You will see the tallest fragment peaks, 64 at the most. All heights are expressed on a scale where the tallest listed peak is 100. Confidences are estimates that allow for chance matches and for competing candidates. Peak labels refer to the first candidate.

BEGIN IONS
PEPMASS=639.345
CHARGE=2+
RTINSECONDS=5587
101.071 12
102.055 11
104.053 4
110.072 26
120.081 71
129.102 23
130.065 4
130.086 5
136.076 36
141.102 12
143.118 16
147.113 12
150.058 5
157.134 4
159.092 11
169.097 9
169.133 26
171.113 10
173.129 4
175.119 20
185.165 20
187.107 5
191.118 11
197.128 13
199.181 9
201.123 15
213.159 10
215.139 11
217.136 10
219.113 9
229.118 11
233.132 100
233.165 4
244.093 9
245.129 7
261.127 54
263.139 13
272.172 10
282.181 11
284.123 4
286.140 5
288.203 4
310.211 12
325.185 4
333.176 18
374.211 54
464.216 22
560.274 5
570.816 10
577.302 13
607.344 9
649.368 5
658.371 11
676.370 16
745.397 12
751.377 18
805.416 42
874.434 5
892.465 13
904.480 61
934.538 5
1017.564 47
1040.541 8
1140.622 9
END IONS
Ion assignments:
y1 +K	147.113
y3 +GE	333.176
y4 +M	464.216
y5 +I	577.302
y6 +V	676.370
y7 +E	805.416
y8 +V	904.480
y9 +L	1017.564
b2 +M(+15.99)L	261.127
b3 +L	374.211
y1-H2O	129.102
y1-NH3	130.086
y5-NH3	560.274
b2-CH4SO	197.128
b3-CH4SO	310.211
a2	233.132
precursor-CH4SO^2	607.344
internal-LV-CO	185.165
internal-VE-CO	201.123
internal-LV	213.159
internal-VE	229.118
imm(E)	102.055
imm(M)	104.053
Peptide call: M(+15.99)LLVEVIMGEK [secure, 99%]
Modifications: oxidation on M1
Bond coverage: 8 of 10
Precursor neutral mass: 1276.675 Da
Stretches of unproven order: M1-L2, G9-E10

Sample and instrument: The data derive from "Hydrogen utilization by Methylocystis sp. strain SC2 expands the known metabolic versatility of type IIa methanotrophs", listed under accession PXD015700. This one is from Methylocystis hydrogenophila. Sample conditions: strain: SC2; material: cells. Enzyme: trypsin. The data come from Q Exactive.